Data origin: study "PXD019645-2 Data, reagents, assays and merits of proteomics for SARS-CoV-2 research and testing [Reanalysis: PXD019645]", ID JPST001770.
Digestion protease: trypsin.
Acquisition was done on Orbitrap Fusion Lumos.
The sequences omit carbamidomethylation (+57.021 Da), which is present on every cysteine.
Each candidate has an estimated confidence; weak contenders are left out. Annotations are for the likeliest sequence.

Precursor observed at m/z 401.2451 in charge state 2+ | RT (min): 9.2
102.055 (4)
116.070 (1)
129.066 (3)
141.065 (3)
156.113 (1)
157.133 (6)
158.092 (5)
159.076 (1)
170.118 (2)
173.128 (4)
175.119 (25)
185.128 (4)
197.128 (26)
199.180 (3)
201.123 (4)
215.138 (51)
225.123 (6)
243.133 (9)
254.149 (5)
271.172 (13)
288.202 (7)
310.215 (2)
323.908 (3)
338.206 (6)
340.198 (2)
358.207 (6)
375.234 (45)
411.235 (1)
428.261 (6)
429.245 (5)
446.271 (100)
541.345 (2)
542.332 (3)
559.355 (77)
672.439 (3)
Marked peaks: 175.12 y(1) +R, 288.20 y(2) +L, 375.23 y(3) +S, 446.27 y(4) +A, 559.36 y(5) +L, 672.44 y(6) +L, 243.13 b(2) +EL, 158.09 y(1)-NH3, 358.21 y(3)-NH3, 428.26 y(4)-H2O, 429.25 y(4)-NH3, 541.35 y(5)-H2O, 542.33 y(5)-NH3, 225.12 b(2)-H2O, 338.21 b(3)-H2O, 102.06 a(1), 215.14 a(2), 141.07 internal AS-H2O, 157.13 internal LA-CO, 159.08 internal AS, 173.13 internal SL-CO, 185.13 internal LA, 201.12 internal SL
Best candidate: ELLASLR
Chance of being right: 95%
Alternative assignments: none in contention
Calculated mass: 800.4756 Da
Precursor error: +0.1 ppm
Matched intensity: 86%
Bonds covered: 6 of 6